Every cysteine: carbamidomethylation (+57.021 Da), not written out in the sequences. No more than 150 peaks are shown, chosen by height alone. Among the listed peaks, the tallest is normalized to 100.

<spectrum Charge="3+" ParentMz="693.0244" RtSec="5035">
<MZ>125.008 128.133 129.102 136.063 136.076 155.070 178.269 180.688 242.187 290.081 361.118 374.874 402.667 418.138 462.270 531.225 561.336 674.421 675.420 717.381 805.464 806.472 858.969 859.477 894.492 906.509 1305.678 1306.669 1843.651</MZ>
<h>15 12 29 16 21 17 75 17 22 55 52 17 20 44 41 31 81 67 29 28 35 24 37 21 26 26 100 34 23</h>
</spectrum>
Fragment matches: 462.270 (y4), 561.336 (y5 +V), 674.421 (y6 +L), 805.464 (y7 +M), 906.509 (y8 +T), 1305.678 (y12), 717.381 (y13++ +K), 858.969 (y16++ +GLL), 894.492 (y17++ +A), 290.081 (b2 +(+43.01)-DM), 361.118 (b3 +A), 418.138 (b4 +G), 531.225 (b5 +L), 242.187 (LK internal), 675.420 (y6 isotope), 806.472 (y7 isotope), 859.477 (y16++ isotope)
Plausible peptides:
#1 (+43.01)-DMAGLLKPAACTMLVSSLR, probability 90%
PTMs: carbamylation on the N-terminus
Precursor mass error: -0.8 ppm
Share of listed intensity explained: 71%
Bonds covered: 11 of 18
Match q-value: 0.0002
Measured neutral mass: 2076.051 Da

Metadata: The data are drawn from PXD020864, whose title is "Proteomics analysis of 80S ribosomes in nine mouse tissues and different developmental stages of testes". This sample is of Mus musculus origin. Sample details: material: kidney; time: adult; extract: 80S ribosome (monosome) proteins. The protease here was trypsin. Note that the data were acquired on Orbitrap Fusion Lumos with HCD fragmentation.